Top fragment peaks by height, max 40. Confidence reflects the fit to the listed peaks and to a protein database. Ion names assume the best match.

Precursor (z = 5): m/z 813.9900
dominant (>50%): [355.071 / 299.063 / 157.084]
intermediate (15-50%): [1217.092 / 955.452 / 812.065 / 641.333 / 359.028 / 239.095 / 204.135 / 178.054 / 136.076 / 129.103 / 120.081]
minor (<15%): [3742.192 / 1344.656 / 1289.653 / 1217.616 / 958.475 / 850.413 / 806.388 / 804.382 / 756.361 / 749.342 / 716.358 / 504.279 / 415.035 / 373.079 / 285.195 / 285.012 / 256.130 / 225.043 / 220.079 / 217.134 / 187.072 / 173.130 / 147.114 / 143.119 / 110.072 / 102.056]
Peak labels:
* 102.056 = imm. E
* 110.072 = imm. H
* 120.081 = imm. F
* 129.103 = y1-H2O
* 147.114 = y1
* 204.135 = y2
* 504.279 = y5
* 641.333 = y6
* 756.361 = y7
* 958.475 = y17-NH3++
* 1217.092 = y22++
* 1289.653 = y11
Match: VSN[+0.9840]GAGTMSVSLVADENPFAQGALKSEDC[+57.0215]FILDHGKDGK
Conf.: 45%
Other contenders: VSNGAGTMSVSLVADEN[+0.9840]PFAQGALKSEDC[+57.0215]FILDHGKDGK (prob. 10%); VSNGAGTMSVSLVADENPFAQGALKSEDC[+57.0215]FILDHGKDGK as its M+1 isotope (prob. 5%); something else (prob. 40%)
Precursor neutral mass: 4064.914 Da

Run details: The analysed material came from Homo sapiens. Conditions of this sample: material: peripheral blood mononuclear cells; treatment: untreated control; extract: cytoplasmic proteins; method: LC-MS/MS, Q Exactive. For digestion, trypsin was used. Ion dissociation was performed by HCD.